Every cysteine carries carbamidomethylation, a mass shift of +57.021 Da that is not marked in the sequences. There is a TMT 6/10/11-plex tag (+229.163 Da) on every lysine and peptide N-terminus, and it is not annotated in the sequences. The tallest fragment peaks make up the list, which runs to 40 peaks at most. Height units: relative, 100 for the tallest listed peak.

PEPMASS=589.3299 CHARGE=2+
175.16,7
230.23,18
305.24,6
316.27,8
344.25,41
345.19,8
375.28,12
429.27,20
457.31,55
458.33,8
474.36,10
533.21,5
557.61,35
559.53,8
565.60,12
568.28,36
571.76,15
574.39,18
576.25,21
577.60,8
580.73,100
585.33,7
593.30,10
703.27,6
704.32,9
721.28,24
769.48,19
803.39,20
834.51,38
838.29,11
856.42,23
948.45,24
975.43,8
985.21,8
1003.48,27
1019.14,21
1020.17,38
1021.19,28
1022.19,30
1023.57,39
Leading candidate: NIQPSSFR
Assignment confidence: almost certain
PTMs: only the fixed ones; Molecular formula: C49[13C]4H85N14[15N]O15; Calculated monoisotopic mass: 1176.6454 Da; Share of listed intensity explained: 55%; Backbone bonds with an ion: 6 of 7; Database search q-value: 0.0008; Protein: ATPase family gene 2 protein homolog B (AFG2B, Q9BVQ7); Precursor neutral mass: 1176.645 Da; Residues the ladder does not order: P4-S5
Ions assigned: y1 (175.16), y2-NH3 (305.24), a1 (316.27), b1 (344.25), a2 (429.27), b2 (457.31), b2+i (458.33), b3-NH3 (568.28), y5-NH3 (576.25), precursor-H2O^2 (580.73), b3 (585.33), y5 (593.30), y6-H2O (703.27), y6-NH3 (704.32), y6 (721.28), b5 (769.48), y7 (834.51), b6 (856.42), b7 (1003.48)

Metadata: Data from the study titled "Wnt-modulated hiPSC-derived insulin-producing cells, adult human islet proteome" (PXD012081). In terms of species, the sample is from Homo sapiens. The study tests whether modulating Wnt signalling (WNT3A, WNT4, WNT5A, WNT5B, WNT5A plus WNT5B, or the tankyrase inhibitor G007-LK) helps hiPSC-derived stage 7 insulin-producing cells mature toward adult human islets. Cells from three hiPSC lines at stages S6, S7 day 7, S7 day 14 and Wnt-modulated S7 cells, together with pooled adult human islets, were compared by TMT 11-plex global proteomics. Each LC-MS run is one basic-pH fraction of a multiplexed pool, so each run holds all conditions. Experimental condition: run type: fraction series; material: hiPSC-derived pancreatic endocrine cells and adult pancreatic islets (mixed in TMT pool); extract: basic pH reversed-phase peptide fraction. Proteins were cut into peptides with trypsin. Spectra were recorded on Orbitrap Fusion using CID fragmentation. Expect fragment mass errors of up to 0.5 m/z.